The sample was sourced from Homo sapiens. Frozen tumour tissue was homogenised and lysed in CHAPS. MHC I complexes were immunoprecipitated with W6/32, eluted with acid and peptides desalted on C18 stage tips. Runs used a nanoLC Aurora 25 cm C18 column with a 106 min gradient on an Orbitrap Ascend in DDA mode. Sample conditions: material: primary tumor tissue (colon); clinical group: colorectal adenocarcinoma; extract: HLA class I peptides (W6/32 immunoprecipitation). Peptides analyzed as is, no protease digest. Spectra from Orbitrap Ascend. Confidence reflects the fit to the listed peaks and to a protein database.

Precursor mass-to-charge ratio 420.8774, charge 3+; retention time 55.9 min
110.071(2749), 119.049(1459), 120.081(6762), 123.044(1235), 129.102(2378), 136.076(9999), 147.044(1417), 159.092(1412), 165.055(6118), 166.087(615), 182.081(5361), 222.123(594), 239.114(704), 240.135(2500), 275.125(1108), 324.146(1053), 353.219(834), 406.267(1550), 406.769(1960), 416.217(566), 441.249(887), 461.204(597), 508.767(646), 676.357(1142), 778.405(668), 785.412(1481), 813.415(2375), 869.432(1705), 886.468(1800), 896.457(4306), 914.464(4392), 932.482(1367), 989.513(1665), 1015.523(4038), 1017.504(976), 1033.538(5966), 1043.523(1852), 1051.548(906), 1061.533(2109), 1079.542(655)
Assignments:
110.07  H immonium
120.08  F immonium
136.08  Y immonium
159.09  W immonium
182.08  y(1)+
239.11  HT internal
240.14  b(2)-H2O+
275.13  y(4)-H2O++
324.15  WH internal
353.22  b(3)-H2O+
416.22  b(6)++
461.20  WHH internal
676.36  b(5)-H2O+
813.42  b(6)-H2O+
914.46  b(7)-H2O+
932.48  b(7)+
1051.55  a(8)+
1061.53  b(8)-H2O+
1079.54  b(8)+
Suggested sequence: EKIWHHTFY, 0.90
Elemental formula: C62H81N15O14
Monoisotopic mass: 1259.6087 Da
Matched intensity: 52%
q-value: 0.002